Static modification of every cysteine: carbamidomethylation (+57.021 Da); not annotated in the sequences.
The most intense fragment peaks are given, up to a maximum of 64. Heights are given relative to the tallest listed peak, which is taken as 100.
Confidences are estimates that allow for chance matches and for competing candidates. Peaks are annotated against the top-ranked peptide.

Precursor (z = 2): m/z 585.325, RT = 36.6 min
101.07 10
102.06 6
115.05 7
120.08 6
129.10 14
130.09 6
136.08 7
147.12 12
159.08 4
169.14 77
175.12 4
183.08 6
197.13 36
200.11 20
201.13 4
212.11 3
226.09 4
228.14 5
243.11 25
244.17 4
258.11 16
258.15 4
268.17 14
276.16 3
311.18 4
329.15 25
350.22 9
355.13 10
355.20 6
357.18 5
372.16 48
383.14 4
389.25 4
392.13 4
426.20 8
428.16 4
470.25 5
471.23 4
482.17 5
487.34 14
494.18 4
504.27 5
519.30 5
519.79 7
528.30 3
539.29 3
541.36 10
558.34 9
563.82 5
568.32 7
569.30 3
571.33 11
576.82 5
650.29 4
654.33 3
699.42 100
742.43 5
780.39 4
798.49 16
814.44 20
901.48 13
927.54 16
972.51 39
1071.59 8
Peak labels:
147.12,y1 +K
487.34,y4 +AIR
699.42,y6 +PD
350.22,y6^2+
798.49,y7 +V
927.54,y8 +E
528.30,y9^2+ +Q
115.05,b1 +(carb)-A
243.11,b2 +Q
372.16,b3 +E
471.23,b4 +V
129.10,y1-H2O
130.09,y1-NH3
519.30,y9-H2O^2+
519.79,y9-NH3^2+
226.09,b2-NH3
355.13,b3-NH3
357.18,QEV internal
101.07,imm. Q
102.06,imm. E
Possible sequences:
#1 (carb)-AQEVPDAIRK [0.90]
Mods: carbamylation on the N-terminus | Formula: C49H84N16O17 | Monoisotopic mass: 1168.6200 Da | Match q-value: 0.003 | Measured neutral mass: 1168.635 Da | Residues whose order the peaks leave open: P5-D6, A7-R9

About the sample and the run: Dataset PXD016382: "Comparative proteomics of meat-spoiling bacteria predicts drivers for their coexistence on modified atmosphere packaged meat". Recorded for this sample: material: bacterial cells; medium: meat simulation medium; time: exponential growth phase. The digesting enzyme was trypsin. Instrument: Q Exactive HF-X, HCD.